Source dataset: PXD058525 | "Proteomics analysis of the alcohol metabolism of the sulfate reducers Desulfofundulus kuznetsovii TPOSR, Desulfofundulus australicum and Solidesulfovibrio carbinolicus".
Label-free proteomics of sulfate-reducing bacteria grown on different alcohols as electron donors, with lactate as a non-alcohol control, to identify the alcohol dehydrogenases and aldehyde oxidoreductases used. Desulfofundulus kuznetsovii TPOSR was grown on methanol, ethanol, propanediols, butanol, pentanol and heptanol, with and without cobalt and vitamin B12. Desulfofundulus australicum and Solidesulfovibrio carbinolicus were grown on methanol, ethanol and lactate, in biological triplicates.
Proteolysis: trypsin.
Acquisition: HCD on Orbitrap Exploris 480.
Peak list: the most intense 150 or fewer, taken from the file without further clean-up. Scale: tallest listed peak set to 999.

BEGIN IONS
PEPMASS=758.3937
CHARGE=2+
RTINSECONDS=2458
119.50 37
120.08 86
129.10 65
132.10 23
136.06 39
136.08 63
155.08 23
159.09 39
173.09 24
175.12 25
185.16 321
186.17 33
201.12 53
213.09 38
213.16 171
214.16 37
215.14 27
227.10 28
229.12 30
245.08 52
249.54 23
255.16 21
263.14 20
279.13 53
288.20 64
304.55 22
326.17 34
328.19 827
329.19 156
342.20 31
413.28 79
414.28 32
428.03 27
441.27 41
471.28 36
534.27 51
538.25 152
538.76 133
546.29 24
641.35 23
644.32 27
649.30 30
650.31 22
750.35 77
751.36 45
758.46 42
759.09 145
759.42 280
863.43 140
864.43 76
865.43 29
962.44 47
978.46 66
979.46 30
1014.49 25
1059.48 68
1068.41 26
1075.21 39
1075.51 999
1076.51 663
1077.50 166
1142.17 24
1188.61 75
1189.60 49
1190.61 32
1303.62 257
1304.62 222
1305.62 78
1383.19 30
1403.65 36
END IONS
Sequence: IVDLPDLTDMDRL, very strong, 99%
Formula: C65H110N16O23S
Precursor mass error: +5.1 ppm
Share of listed intensity explained: 75%
Bonds covered: 10 of 12
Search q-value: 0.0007
From protein: Ribbon-helix-helix protein, CopG family (GFC01_05465, A0A6N7IQ77)
Residues: 11-23
Order not shown by the fragments: I1-V2, M10-D11
Identified fragments: 132.10 y1, 288.20 y2, 534.27 y4, 649.30 y5, 750.35 y6, 863.43 y7, 978.46 y8, 1075.51 y9, 538.25 y9(2+), 1188.61 y10, 1303.62 y11, 213.16 b2, 328.19 b3, 441.27 b4, 185.16 a2, 413.28 a4, 201.12 internal DL-CO, 213.09 internal PD, 215.14 internal LT, 229.12 internal DL, 326.17 internal DLP, 186.17 a2 M+1, 214.16 b2 M+1, 329.19 b3 M+1, 414.28 a4 M+1, 538.76 y9(2+) M+1, 650.31 y5 M+1, 751.36 y6 M+1, 864.43 y7 M+1, 865.43 y7 M+2, 979.46 y8 M+1, 1076.51 y9 M+1, 1189.60 y10 M+1, 1190.61 y10 M+2, 1304.62 y11 M+1, 1305.62 y11 M+2